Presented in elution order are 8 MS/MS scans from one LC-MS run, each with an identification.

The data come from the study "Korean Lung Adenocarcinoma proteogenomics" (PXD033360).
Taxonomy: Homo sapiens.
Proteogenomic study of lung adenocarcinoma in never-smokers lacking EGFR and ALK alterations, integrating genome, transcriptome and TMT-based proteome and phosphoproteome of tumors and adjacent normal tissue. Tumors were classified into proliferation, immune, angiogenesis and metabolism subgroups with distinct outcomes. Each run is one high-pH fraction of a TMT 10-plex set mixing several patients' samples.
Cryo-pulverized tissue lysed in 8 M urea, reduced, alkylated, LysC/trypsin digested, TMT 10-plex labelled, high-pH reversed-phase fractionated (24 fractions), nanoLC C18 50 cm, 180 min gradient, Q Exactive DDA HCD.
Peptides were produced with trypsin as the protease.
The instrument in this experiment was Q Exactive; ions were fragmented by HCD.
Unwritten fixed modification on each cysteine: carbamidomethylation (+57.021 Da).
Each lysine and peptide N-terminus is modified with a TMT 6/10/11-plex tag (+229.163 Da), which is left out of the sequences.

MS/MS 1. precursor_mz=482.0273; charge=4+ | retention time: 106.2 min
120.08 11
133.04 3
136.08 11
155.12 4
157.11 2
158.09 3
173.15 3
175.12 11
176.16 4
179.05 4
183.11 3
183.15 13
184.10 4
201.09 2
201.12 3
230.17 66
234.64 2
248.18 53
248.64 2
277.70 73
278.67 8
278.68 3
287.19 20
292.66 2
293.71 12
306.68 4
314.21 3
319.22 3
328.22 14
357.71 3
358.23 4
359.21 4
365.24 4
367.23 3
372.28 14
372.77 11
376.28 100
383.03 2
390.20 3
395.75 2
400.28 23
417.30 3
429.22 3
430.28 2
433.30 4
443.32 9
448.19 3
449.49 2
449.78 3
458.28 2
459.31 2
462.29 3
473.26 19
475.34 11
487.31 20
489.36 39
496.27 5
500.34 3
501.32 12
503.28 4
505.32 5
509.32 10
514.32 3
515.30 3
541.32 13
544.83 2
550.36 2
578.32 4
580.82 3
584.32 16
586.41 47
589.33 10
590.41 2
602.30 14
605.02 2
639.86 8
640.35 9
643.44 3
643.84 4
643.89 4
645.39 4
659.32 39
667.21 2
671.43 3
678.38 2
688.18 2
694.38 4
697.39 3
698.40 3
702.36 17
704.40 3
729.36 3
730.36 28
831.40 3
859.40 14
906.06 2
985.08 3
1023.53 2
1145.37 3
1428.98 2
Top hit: GLM(ox)VTCGTDRIVK with an M+1 precursor, probability 99%
Explained intensity: 30%
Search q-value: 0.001
Organism: Homo sapiens
Marked peaks: 133.04: Imm-C(cam), 230.17: tag ion, 287.19: b1, 372.28: a2, 372.77: y4++, 376.28: y1, 400.28: b2, 430.28: y5++, 475.34: y2, 509.32: y7++, 580.82: y8-NH3++, 589.33: y8++, 639.86: y9++, 640.35: y9++ isotope

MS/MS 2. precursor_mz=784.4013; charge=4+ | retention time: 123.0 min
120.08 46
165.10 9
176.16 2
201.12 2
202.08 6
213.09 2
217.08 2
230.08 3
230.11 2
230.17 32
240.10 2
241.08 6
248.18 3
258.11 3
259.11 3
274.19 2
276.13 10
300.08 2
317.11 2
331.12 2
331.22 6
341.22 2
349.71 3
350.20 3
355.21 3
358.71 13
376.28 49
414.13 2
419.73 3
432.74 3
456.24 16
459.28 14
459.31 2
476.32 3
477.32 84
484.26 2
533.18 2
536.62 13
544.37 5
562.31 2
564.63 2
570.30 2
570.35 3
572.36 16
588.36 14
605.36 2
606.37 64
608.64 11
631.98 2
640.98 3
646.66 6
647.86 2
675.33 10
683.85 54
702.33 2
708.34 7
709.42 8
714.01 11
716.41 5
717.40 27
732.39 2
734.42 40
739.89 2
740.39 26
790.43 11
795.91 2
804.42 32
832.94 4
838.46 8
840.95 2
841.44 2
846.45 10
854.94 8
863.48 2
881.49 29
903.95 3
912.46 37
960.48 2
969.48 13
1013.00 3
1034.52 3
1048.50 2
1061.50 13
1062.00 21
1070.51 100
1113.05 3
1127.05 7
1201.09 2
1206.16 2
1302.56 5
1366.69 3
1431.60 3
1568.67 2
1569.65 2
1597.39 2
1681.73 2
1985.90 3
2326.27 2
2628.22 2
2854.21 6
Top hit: TQLHEERQDIQTDNSDIFQETK with an M+1 precursor, probability 99%
Explained intensity: 86%
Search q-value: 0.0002
Organism: Homo sapiens
Marked peaks: 120.08: Imm-F, 202.08: internal NS, 217.08: internal TD, 230.08: internal DN, 230.11: internal QT, 230.17: tag ion, 240.10: internal QE-H2O, 258.11: internal QE, 276.13: internal FQ, 317.11: internal DNS, 331.12: internal TDN, 331.22: b1, 355.21: b4++, 358.71: y4-H2O++, 376.28: y1, 419.73: b5++, 432.74: y5-NH3++, 456.24: b9+++, 459.28: b2, 477.32: y2, 484.26: b6++, 536.62: b11+++, 544.37: a3, 562.31: b7++, 570.30: b12+++, 572.36: b3, 588.36: y3-H2O, 606.37: y3, 608.64: b13+++, 646.66: b14+++, 675.33: b9-NH3++, 683.85: b9++, 709.42: b4, 714.01: b16+++, 716.41: y4-H2O, 717.40: y4-NH3, 734.42: y4, 740.39: b10++, 795.91: b11-NH3++, 804.42: b11++, 838.46: b5, 854.94: b12++, 863.48: y5-H2O, 881.49: y5, 903.95: b13-NH3++, 912.46: b13++, 960.48: b14-H2O++, 969.48: b14++, 1013.00: b15++, 1061.50: b16-H2O++, 1062.00: b16-NH3++, 1070.51: b16++, 1127.05: b17++, 1366.69: b9

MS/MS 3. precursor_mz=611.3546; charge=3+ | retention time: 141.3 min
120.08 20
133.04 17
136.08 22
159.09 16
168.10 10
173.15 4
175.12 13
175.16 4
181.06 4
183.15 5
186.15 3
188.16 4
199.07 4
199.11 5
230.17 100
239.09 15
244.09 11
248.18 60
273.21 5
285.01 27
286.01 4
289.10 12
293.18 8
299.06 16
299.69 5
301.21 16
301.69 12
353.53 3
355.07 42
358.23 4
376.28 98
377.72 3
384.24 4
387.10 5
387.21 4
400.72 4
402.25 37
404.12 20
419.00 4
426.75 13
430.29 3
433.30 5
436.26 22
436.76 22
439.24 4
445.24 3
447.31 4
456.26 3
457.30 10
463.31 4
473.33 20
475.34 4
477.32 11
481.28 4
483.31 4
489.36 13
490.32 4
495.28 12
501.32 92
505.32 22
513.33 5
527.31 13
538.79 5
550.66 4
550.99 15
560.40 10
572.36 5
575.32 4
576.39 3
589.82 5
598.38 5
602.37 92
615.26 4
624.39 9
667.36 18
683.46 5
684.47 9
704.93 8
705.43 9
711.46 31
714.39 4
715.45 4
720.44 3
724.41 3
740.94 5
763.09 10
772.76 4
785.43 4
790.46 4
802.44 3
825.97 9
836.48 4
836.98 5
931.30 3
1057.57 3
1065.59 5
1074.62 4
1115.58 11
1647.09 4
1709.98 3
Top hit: ATVPICQDIPEK with an M+3 precursor, probability 90%
Explained intensity: 47%
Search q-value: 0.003
Organism: Homo sapiens
Marked peaks: 133.04: Imm-C(cam), 230.17: tag ion, 273.21: a1, 301.21: b1, 301.69: y3++, 358.23: y4++, 376.28: y1, 384.24: b2-H2O, 402.25: b2, 404.12: internal CQD, 473.33: a3, 483.31: b3-H2O, 501.32: b3, 505.32: y2, 598.38: b4, 602.37: y3, 683.46: a5, 684.47: a5 isotope, 711.46: b5, 714.39: y10++, 715.45: y4

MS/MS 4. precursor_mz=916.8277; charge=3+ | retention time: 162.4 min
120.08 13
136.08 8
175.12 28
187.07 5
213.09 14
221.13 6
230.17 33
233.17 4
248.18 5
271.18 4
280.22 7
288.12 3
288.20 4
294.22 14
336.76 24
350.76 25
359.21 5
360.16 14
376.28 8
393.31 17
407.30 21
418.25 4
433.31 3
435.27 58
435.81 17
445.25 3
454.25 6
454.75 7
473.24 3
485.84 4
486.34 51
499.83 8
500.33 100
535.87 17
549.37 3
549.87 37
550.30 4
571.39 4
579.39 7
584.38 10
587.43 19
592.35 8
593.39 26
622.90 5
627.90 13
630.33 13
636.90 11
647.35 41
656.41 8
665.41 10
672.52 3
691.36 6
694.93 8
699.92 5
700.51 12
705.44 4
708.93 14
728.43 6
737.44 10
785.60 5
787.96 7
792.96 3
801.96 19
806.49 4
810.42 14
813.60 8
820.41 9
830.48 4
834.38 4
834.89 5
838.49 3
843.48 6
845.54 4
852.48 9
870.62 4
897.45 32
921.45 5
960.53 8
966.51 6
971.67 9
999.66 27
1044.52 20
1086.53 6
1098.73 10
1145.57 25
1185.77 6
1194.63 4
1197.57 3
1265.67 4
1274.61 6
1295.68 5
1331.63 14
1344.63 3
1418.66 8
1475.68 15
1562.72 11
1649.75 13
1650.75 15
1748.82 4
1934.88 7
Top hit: KLIGEVSSGSGETFSYPDFLR with an M+1 precursor, probability 99%
Explained intensity: 75%
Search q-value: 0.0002
Organism: Homo sapiens
Marked peaks: 120.08: Imm-F, 136.08: Imm-Y, 175.12: y1, 187.07: internal GE, 213.09: internal PD, 230.17: tag ion, 271.18: y2-NH3, 288.12: internal GET, 288.20: y2, 294.22: b1++, 350.76: b2++, 360.16: internal PDF, 407.30: b3++, 418.25: y3-NH3, 435.27: y3, 435.81: b4++, 473.24: internal PDFL, 500.33: b5++, 549.87: b6++, 550.30: y4, 584.38: b7-H2O++, 587.43: b1, 593.39: b7++, 627.90: b8-H2O++, 630.33: y5-NH3, 636.90: b8++, 647.35: y5, 656.41: b9-H2O++, 665.41: b9++, 672.52: a2, 699.92: b10-H2O++, 700.51: b2, 708.93: b10++, 728.43: b11-H2O++, 737.44: b11++, 785.60: a3, 792.96: b12-H2O++, 801.96: b12++, 810.42: y6, 813.60: b3, 843.48: b13-H2O++, 852.48: b13++, 870.62: b4, 897.45: y7, 960.53: b15-H2O++, 971.67: a5, 999.66: b5, 1044.52: y8, 1098.73: b6, 1145.57: y9, 1185.77: b7, 1274.61: y10, 1331.63: y11, 1418.66: y12, 1475.68: y13, 1562.72: y14, 1649.75: y15, 1650.75: y15 isotope, 1748.82: y16, 1934.88: y18

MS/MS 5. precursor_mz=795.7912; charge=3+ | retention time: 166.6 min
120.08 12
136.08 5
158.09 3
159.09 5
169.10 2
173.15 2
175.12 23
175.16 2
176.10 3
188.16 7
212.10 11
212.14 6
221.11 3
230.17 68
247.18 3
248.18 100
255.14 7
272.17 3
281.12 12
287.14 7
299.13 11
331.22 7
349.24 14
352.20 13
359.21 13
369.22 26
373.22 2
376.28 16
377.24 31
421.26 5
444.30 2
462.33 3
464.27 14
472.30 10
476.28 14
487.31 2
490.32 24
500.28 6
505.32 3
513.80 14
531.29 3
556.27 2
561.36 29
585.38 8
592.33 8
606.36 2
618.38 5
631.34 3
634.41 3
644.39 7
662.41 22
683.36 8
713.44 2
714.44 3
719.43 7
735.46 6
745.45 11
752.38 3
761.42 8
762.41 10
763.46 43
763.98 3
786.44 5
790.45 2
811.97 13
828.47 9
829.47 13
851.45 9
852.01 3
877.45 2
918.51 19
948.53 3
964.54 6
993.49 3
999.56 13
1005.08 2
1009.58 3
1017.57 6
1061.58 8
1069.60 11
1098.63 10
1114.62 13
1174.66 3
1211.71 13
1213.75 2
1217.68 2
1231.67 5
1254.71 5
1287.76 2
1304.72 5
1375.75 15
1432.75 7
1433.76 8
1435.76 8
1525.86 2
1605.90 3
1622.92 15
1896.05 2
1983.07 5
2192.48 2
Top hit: FLATTPNSLLVSWQPPRAR with an M+2 precursor, probability 99%
Explained intensity: 36%
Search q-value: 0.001
Organism: Homo sapiens
Marked peaks: 120.08: Imm-F, 158.09: y1-NH3, 159.09: Imm-W, 175.12: y1, 230.17: tag ion, 281.12: internal PNS-H2O, 299.13: internal PNS, 349.24: a1, 377.24: b1, 462.33: a2, 490.32: b2, 561.36: b3, 634.41: a4, 644.39: b4-H2O, 662.41: b4, 735.46: a5, 745.45: b5-H2O, 763.46: b5, 1061.58: b8, 1069.60: b17++, 1174.66: b9, 1287.76: b10

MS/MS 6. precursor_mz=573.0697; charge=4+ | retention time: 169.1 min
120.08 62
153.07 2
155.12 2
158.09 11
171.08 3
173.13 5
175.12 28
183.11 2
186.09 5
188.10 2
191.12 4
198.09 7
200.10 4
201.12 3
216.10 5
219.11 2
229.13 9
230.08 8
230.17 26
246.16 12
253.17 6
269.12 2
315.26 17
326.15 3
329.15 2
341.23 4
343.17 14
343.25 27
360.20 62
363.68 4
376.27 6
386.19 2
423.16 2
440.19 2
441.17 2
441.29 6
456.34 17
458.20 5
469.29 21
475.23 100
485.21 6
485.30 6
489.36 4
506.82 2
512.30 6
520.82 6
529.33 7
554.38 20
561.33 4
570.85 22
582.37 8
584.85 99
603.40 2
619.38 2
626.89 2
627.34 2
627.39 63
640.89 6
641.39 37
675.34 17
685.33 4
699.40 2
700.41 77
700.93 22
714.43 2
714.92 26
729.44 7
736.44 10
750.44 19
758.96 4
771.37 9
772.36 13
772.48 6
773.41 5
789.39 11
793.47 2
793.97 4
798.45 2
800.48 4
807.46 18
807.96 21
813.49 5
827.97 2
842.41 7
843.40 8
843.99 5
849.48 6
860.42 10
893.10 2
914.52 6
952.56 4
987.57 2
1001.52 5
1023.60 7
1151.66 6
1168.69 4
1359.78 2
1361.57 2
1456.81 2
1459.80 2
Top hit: IIEDLRAQIFANTVDNAR with an M+1 precursor, probability 99%
Explained intensity: 75%
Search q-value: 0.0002
Organism: Homo sapiens
Marked peaks: 120.08: Imm-F, 158.09: y1-NH3, 173.13: internal TV-CO, 175.12: y1, 183.11: internal TV-H2O, 186.09: internal AN, 188.10: internal NT-CO, 191.12: internal FA-CO, 198.09: internal NT-H2O, 200.10: internal AQ, 201.12: internal TV, 216.10: internal NT, 219.11: internal FA, 229.13: y2-NH3, 230.08: internal DN, 230.17: tag ion, 246.16: y2, 315.26: a1, 329.15: internal VDN, 341.23: internal LRA, 343.17: y3-NH3, 343.25: b1, 360.20: y3, 386.19: y7-H2O++, 456.34: b2, 458.20: y4-NH3, 469.29: internal LRAQ, 475.23: y4, 485.30: b6++, 512.30: b7-NH3++, 520.82: b7++, 584.85: b8++, 641.39: b9++, 675.34: y6, 700.41: b4, 714.92: b10++, 750.44: b11++, 771.37: y7-H2O, 772.36: y7-NH3, 789.39: y7, 807.46: b12++, 807.96: b12++ isotope, 813.49: b5, 842.41: y8-H2O, 843.40: y8-NH3, 849.48: b13-NH3++, 860.42: y8, 952.56: b6-NH3, 1023.60: b7-NH3, 1151.66: b8-NH3, 1168.69: b8

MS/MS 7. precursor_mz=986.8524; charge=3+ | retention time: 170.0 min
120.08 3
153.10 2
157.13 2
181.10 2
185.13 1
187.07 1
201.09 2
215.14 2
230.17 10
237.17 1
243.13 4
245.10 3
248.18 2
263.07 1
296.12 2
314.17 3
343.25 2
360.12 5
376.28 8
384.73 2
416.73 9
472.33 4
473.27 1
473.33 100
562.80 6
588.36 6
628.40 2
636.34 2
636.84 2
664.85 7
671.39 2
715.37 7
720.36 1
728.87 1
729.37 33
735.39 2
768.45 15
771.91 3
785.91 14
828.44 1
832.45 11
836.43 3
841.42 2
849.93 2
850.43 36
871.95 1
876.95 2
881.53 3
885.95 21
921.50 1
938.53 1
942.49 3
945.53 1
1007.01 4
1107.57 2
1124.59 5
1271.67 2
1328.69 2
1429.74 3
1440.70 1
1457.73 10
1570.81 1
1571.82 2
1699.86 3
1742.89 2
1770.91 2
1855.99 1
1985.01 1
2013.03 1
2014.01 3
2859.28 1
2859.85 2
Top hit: IREYFGEFGEIEAIELPM(ox)DPK with an M+1 precursor, probability 99%
Explained intensity: 91%
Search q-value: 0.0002
Organism: Homo sapiens
Marked peaks: 120.08: Imm-F, 157.13: internal AI-CO, 185.13: internal AI, 187.07: internal GE, 201.09: internal EA, 215.14: internal EI-CO, 230.17: tag ion, 237.17: y2++, 243.13: internal EI, 245.10: internal PM(ox), 263.07: internal M(ox)D, 314.17: internal IEA, 343.25: b1, 360.12: internal PM(ox)D, 376.28: y1, 384.73: y5-CH4SO++, 416.73: y5++, 473.27: y6++, 473.33: y2, 562.80: b7++, 588.36: y3, 628.40: b3, 636.34: b8++, 636.84: b8++ isotope, 664.85: b9++, 671.39: y4-CH4SO, 720.36: b10-H2O++, 729.37: b10++, 735.39: y4, 768.45: y5-CH4SO, 785.91: b11++, 832.45: y5, 841.42: b12-H2O++, 850.43: b12++, 876.95: b13-H2O++, 881.53: y6-CH4SO, 885.95: b13++, 921.50: b5-NH3, 938.53: b5, 942.49: b14++, 945.53: y6, 1007.01: b15++, 1107.57: b7-NH3, 1124.59: b7, 1271.67: b8, 1328.69: b9, 1429.74: a10, 1440.70: b10-NH3, 1457.73: b10, 1570.81: b11, 1571.82: b11 isotope, 1699.86: b12, 1742.89: a13, 1770.91: b13, 2013.03: b15, 2014.01: b15 isotope

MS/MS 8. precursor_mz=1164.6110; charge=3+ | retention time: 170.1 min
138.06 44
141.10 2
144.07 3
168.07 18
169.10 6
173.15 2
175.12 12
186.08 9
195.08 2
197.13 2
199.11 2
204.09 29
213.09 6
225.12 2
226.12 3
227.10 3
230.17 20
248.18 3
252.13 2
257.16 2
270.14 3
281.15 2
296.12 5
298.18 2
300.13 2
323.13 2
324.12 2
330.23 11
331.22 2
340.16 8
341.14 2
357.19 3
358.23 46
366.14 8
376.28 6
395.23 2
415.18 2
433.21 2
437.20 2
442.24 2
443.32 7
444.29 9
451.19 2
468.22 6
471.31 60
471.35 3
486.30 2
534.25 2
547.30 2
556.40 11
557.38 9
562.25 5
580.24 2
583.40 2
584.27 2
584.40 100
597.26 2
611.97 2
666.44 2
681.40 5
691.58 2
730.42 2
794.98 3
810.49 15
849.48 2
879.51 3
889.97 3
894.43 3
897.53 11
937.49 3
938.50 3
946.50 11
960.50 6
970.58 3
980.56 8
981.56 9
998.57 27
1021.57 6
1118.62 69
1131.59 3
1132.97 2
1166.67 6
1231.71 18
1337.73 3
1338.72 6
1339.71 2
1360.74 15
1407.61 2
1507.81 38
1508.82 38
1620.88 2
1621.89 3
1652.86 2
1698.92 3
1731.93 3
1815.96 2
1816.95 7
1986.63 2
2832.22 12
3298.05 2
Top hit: QLLPESTPAGNQEM(ox)ELFELPATYEIGIVR with an M+1 precursor, probability 85%
Explained intensity: 69%
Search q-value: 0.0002
Organism: Homo sapiens
Marked peaks: 141.10: internal PA-CO, 169.10: internal PA, 175.12: y1, 199.11: internal TP, 226.12: internal PAG, 227.10: internal PE, 230.17: tag ion, 252.13: internal TPA-H2O, 257.16: y2-NH3, 270.14: internal TPA, 300.13: internal GNQ, 330.23: a1, 340.16: internal PAGN, 358.23: b1, 415.18: internal PEST, 433.21: internal PATY, 443.32: a2, 444.29: y4, 468.22: internal PAGNQ, 471.31: b2, 556.40: a3, 557.38: y5, 562.25: internal PATYE, 584.40: b3, 597.26: internal PAGNQE, 810.49: b5, 849.48: y7, 879.51: b6-H2O, 897.53: b6, 970.58: a7, 980.56: b7-H2O, 981.56: b7-H2O isotope, 998.57: b7, 1021.57: y9, 1118.62: y10, 1166.67: b9, 1231.71: y11, 1337.73: b11, 1360.74: y12, 1507.81: y13, 1508.82: y13 isotope, 1731.93: y15-H2O